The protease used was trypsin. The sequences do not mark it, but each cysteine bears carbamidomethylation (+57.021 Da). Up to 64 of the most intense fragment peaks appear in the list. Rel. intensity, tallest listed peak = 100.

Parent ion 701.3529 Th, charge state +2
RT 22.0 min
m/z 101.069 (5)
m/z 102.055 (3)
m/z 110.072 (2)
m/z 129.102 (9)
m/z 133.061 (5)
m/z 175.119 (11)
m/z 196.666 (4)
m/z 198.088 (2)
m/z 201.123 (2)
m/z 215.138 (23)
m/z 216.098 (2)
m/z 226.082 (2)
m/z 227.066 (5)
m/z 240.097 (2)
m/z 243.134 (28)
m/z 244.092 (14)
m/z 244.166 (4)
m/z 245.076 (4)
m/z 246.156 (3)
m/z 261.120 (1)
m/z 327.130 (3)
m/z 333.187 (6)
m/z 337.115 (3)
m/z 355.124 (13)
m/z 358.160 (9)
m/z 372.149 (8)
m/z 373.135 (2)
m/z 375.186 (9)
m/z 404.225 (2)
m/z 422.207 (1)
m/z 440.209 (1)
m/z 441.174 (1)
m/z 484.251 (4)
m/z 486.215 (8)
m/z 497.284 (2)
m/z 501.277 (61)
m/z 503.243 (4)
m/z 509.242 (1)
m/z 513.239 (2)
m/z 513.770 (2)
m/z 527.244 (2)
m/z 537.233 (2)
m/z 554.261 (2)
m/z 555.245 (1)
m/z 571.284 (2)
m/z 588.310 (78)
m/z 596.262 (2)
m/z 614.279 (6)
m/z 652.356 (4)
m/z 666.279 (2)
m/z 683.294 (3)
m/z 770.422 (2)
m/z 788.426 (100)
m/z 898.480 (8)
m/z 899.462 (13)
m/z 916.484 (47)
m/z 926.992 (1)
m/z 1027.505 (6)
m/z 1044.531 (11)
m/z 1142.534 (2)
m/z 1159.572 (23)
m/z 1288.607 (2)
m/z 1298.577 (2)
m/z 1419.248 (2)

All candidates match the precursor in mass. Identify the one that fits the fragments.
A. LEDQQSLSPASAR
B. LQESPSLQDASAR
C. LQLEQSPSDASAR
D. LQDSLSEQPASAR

The answer is A. Matched b and y fragment ions: 14 for A, 5 for B, 5 for C and 6 for D.

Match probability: 99%
Peak labels: imm(E) at 102.055, y(1) at 175.119, int QS-H2O at 198.088, int SL at 201.123, a(2) at 215.138, int QS at 216.098, int ED-H2O at 227.066, b(2) at 243.134, int DQ at 244.092, int ED at 245.076, y(2) at 246.156, y(3) at 333.187, int EDQ-H2O at 355.124, b(3) at 358.160, int DQQ at 372.149, int EDQ at 373.135, y(4) at 404.225, y(5)-NH3 at 484.251, b(4) at 486.215, y(5) at 501.277, y(10)-H2O^2+ at 513.770, y(6)-NH3 at 571.284, y(6) at 588.310, b(5)-H2O at 596.262, b(5) at 614.279, b(6)-H2O at 683.294, y(8)-H2O at 770.422, y(8) at 788.426, y(9)-H2O at 898.480, y(9)-NH3 at 899.462, y(9) at 916.484, y(11)-NH3 at 1142.534, y(11) at 1159.572, y(12) at 1288.607